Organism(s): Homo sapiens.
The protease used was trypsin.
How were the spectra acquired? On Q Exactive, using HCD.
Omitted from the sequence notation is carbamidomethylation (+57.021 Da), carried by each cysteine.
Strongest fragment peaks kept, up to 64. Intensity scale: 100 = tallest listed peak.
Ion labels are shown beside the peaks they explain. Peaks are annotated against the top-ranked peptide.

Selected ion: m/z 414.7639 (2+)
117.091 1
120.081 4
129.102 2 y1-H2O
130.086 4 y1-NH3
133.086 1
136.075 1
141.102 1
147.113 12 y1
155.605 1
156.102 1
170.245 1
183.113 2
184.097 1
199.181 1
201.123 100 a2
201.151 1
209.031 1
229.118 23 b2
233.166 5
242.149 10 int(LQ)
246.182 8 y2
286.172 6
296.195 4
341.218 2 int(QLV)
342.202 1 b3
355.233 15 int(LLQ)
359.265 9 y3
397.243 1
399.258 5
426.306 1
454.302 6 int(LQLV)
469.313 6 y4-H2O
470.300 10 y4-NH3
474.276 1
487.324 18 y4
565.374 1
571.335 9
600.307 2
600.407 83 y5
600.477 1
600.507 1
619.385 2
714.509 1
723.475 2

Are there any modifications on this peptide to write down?
The answer is no.

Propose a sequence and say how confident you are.
DLLQLVK
P(correct): 99%

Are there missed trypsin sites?
It has none.

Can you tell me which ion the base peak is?
Ion a2 is the peak at m/z 201.123: the first 2 residues (DL), charge 1+, minus CO.

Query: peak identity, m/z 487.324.
You are looking at y4 at m/z 487.324, which corresponds to the last 4 residues (QLVK), charge 1+.

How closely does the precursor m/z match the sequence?
A theoretical m/z of 414.7631 puts the error at +1.9 ppm.